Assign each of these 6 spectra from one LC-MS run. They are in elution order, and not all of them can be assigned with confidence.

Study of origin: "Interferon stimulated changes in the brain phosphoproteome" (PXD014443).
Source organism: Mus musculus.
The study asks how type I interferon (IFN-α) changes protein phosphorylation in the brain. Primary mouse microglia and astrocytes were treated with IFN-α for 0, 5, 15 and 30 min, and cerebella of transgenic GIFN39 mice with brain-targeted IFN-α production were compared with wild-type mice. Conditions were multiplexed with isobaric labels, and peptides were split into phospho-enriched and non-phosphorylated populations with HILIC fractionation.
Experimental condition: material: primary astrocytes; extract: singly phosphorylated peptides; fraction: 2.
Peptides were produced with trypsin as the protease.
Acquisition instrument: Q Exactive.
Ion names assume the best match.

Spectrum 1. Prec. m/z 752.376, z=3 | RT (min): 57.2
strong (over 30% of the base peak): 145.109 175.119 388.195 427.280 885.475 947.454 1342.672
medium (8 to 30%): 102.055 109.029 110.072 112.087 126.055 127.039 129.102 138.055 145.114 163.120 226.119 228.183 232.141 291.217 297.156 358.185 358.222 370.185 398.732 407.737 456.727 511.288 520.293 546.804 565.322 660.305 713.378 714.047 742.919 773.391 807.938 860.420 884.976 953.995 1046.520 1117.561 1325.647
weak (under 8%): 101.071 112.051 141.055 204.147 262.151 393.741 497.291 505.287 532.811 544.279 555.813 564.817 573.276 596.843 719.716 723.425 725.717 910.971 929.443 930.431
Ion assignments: y(1) at 175.119 | y(2) at 262.151 | y(5) at 573.276 | y(6) at 660.305 | y(7) at 773.391 | y(8) at 860.420 | y(9) at 947.454 | y(10) at 1046.520 | y(11) at 1117.561 | y(13) at 1342.672 | y(14)^2+ at 807.938 | y(16)^2+ at 884.976 | b(1) at 232.141 | b(6)^2+ at 456.727 | y(9)-H2O at 929.443 | y(9)-NH3 at 930.431 | y(13)-NH3 at 1325.647 | b(3)-H3PO4 at 388.195 | b(6)-H3PO4^2+ at 407.737 | b(8)-H3PO4^2+ at 520.293 | b(9)-H3PO4^2+ at 555.813 | a(1) at 204.147 | internal PQ at 226.119 | internal PQA at 297.156 | internal PGK[+144.1021] at 427.280 | internal PGK[+144.1021]PQA at 723.425 | Q immonium at 101.071 | H immonium at 110.072 | R-NH3 immonium at 112.087 | tag ion at 145.109 | y(16)^2+ isotope at 885.475
Match: [+144.1021]-SSS[+79.9663]PGK[+144.1021]PQAVSSLSSSHSR as its M+1 isotope (fairly high) or [+144.1021]-SS[+79.9663]SPGK[+144.1021]PQAVSSLSSSHSR as its M+1 isotope (very low)
These differ only in where the modification sits.
Chemical formula: C84[13C]6H153N28[15N]2O35P
Bond coverage: 13 of 18
Precursor neutral mass: 2254.106 Da (M+1 peak)

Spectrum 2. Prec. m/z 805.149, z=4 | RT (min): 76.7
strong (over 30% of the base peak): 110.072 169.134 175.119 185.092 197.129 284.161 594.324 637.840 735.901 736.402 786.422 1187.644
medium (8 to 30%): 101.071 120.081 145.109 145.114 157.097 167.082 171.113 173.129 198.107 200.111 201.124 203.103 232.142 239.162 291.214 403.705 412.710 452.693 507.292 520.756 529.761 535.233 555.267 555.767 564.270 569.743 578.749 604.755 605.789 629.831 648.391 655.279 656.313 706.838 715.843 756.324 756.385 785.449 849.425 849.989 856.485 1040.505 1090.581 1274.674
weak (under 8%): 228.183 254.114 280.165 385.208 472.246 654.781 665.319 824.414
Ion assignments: y(1) at 175.119 | y(4) at 648.391 | y(5) at 785.449 | y(6) at 856.485 | y(8) at 1090.581 | y(9) at 1187.644 | y(9)^2+ at 594.324 | y(10) at 1274.674 | y(10)^2+ at 637.840 | y(12)^2+ at 735.901 | y(13)^2+ at 786.422 | b(7)^2+ at 535.233 | b(8)^2+ at 578.749 | b(3)-H3PO4 at 507.292 | b(6)-H3PO4 at 824.414 | b(6)-H3PO4^2+ at 412.710 | b(6)-H2O^2+ at 452.693 | b(8)-H3PO4^2+ at 529.761 | b(8)-H2O^2+ at 569.743 | internal SP-CO at 157.097 | internal SP-H2O at 167.082 | internal PV-CO at 169.134 | internal TV-CO at 173.129 | internal SP at 185.092 | internal PV at 197.129 | internal TV at 201.124 | internal TT at 203.103 | internal PVS at 284.161 | internal TPVS at 385.208 | H immonium at 110.072 | F immonium at 120.081 | tag ion at 145.109 | y(12)^2+ isotope at 736.402
Match: [+144.1021]-RHS[+79.9663]SETFSSTTTVTPVSPSFAHNSK[+144.1021]R as its M+1 isotope (low) or [+144.1021]-RHSSET[+79.9663]FSSTTTVTPVSPSFAHNSK[+144.1021]R as its M+1 isotope (very low) or [+144.1021]-RHSS[+79.9663]ETFSSTTTVTPVSPSFAHNSK[+144.1021]R as its M+1 isotope (very low)
These differ only in where the modification sits.
Precursor neutral mass: 3216.567 Da (M+1 peak)

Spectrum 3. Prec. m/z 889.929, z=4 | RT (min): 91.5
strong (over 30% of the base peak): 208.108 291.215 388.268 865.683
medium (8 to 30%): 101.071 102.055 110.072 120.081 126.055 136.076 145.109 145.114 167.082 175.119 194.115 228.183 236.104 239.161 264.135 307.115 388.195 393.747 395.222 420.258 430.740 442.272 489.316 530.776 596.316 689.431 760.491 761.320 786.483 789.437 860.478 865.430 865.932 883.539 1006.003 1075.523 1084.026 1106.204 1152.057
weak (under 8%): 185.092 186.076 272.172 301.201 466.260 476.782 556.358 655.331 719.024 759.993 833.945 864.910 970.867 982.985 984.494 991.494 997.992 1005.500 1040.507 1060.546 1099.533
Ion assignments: y(1) at 291.215 | y(2) at 388.268 | y(3) at 489.316 | y(5) at 689.431 | y(6) at 786.483 | y(6)^2+ at 393.747 | y(7) at 883.539 | y(7)^2+ at 442.272 | b(4) at 789.437 | b(4)^2+ at 395.222 | b(5) at 860.478 | b(5)^2+ at 430.740 | b(6)^2+ at 466.260 | b(7) at 1060.546 | b(7)^2+ at 530.776 | b(14)^2+ at 1006.003 | y(8)-H3PO4^2+ at 476.782 | b(15)-H2O^2+ at 1040.507 | b(16)-H3PO4^2+ at 1084.026 | internal PS-H2O at 167.082 | internal PS at 185.092 | E immonium at 102.055 | F immonium at 120.081 | tag ion at 145.109
Match: [+144.1021]-K[+144.1021]NEEAAEEGFK[+144.1021]DTESS[+79.9663]PGSS[+79.9663]PPSLTPK[+144.1021] as its M+1 isotope (low) or [+144.1021]-K[+144.1021]NEEAAEEGFK[+144.1021]DTES[+79.9663]SPGSS[+79.9663]PPSLTPK[+144.1021] as its M+1 isotope (very low) or [+144.1021]-K[+144.1021]NEEAAEEGFK[+144.1021]DTESSPGS[+79.9663]S[+79.9663]PPSLTPK[+144.1021] as its M+1 isotope (very low)
These differ only in where the modification sits.
Precursor neutral mass: 3555.687 Da (M+1 peak)

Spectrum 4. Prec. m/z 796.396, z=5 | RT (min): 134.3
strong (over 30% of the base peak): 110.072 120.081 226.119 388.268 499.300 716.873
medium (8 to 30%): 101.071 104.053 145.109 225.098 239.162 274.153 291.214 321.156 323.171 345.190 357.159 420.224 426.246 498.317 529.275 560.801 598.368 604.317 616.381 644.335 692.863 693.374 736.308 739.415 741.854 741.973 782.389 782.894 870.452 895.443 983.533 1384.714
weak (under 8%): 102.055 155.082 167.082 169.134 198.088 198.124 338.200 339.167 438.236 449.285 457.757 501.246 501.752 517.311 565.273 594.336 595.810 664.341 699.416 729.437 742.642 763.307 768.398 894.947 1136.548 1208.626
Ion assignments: y(1) at 291.214 | y(2) at 388.268 | y(5) at 729.437 | b(1) at 274.153 | b(2) at 345.190 | b(4) at 529.275 | b(6) at 739.415 | b(7) at 870.452 | b(8) at 983.533 | b(9)^2+ at 560.801 | b(10)^2+ at 604.317 | b(12)^2+ at 716.873 | b(13)^2+ at 782.389 | b(15)^2+ at 894.947 | y(3)-H2O at 498.317 | y(3)-NH3 at 499.300 | y(4)-NH3 at 598.368 | internal PQ-CO at 198.124 | internal HS at 225.098 | internal PQ at 226.119 | internal PPQ at 323.171 | internal PQM at 357.159 | internal PQFQ at 501.246 | internal PPQQN at 565.273 | internal PPQQNV at 664.341 | Q immonium at 101.071 | E immonium at 102.055 | M immonium at 104.053 | H immonium at 110.072 | F immonium at 120.081 | tag ion at 145.109 | b(13)^2+ isotope at 782.894 | b(15)^2+ isotope at 895.443
Match: [+144.1021]-EAPSPLMIHSPQMPQFQSLTHQS[+79.9663]PPQQNVQPK[+144.1021] as its M+2 isotope (medium) or [+144.1021]-EAPSPLMIHSPQMPQFQS[+79.9663]LTHQSPPQQNVQPK[+144.1021] as its M+2 isotope (very low) or [+144.1021]-EAPSPLMIHSPQMPQFQSLT[+79.9663]HQSPPQQNVQPK[+144.1021] as its M+2 isotope (very low)
These differ only in where the modification sits.
Precursor neutral mass: 3976.944 Da (M+2 peak)

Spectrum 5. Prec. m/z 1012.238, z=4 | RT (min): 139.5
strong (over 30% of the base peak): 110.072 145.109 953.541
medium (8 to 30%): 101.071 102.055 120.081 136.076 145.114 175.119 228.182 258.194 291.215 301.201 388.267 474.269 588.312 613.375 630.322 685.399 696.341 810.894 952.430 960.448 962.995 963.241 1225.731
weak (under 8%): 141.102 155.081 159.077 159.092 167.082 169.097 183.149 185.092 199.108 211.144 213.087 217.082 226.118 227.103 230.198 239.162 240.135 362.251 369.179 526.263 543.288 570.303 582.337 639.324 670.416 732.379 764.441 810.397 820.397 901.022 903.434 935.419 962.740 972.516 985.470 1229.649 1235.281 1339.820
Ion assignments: y(1) at 175.119 | y(5) at 543.288 | y(6) at 630.322 | y(9) at 953.541 | y(10) at 1225.731 | y(10)^2+ at 613.375 | b(1) at 258.194 | b(3) at 474.269 | b(4) at 588.312 | y(5)-NH3 at 526.263 | b(4)-H2O at 570.303 | b(6)-H3PO4 at 820.397 | b(7)-H3PO4 at 935.419 | a(1) at 230.198 | internal PAA at 240.135 | internal PAAE at 369.179 | E immonium at 102.055 | Y immonium at 136.076 | tag ion at 145.109
Match: [+144.1021]-ISENYS[+79.9663]DK[+144.1021]S[+79.9663]DVENADESSSSILK[+144.1021]PLISPAAER as its M+2 isotope (very low) or [+144.1021]-ISENYS[+79.9663]DK[+144.1021]SDVENADES[+79.9663]SSSILK[+144.1021]PLISPAAER as its M+2 isotope (very low) or [+144.1021]-ISENYS[+79.9663]DK[+144.1021]SDVENADESSS[+79.9663]SILK[+144.1021]PLISPAAER as its M+2 isotope (very low) or [+144.1021]-ISENYS[+79.9663]DK[+144.1021]SDVENADESS[+79.9663]SSILK[+144.1021]PLISPAAER as its M+2 isotope (very low)
These differ only in where the modification sits.
Precursor neutral mass: 4044.923 Da (M+2 peak)

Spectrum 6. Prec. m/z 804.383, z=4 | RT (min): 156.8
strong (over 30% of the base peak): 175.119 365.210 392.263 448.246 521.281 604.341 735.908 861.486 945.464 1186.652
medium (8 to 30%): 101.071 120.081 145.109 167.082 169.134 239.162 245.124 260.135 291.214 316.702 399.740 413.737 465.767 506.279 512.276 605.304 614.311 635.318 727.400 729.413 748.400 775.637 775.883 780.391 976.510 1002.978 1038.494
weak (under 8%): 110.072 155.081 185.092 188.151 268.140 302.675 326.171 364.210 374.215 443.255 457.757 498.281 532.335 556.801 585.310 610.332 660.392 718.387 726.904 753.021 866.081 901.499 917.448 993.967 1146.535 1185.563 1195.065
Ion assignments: y(1) at 175.119 | y(4) at 506.279 | y(5) at 635.318 | y(6) at 748.400 | y(7) at 861.486 | y(8) at 976.510 | y(10) at 1186.652 | y(12)^2+ at 735.908 | y(16)^2+ at 945.464 | y(17)^2+ at 1002.978 | y(18)^2+ at 1038.494 | b(1) at 260.135 | b(2) at 532.335 | b(3) at 660.392 | b(4)^2+ at 374.215 | y(2)-NH3 at 245.124 | y(10)-NH3^2+ at 585.310 | y(12)-H2O^2+ at 726.904 | y(12)-NH3^2+ at 727.400 | y(17)-H2O^2+ at 993.967 | y(21)-H3PO4^2+ at 1185.563 | b(4)-H2O at 729.413 | b(4)-H2O^2+ at 365.210 | b(5)-H2O^2+ at 413.737 | b(7)-H3PO4^2+ at 521.281 | b(8)-H3PO4^2+ at 556.801 | b(9)-H3PO4^2+ at 614.311 | internal SP-H2O at 167.082 | internal SP at 185.092 | internal PID at 326.171 | Q immonium at 101.071 | tag ion at 145.109
Match: [+144.1021]-DK[+144.1021]QSPS[+79.9663]QAN[+0.9840]GC[+57.0215]SDQRPIDILEMLSR (fairly high)
Chemical formula: C123[13C]6H217N38[15N]2O49PS2
Bond coverage: 15 of 24
Precursor neutral mass: 3213.503 Da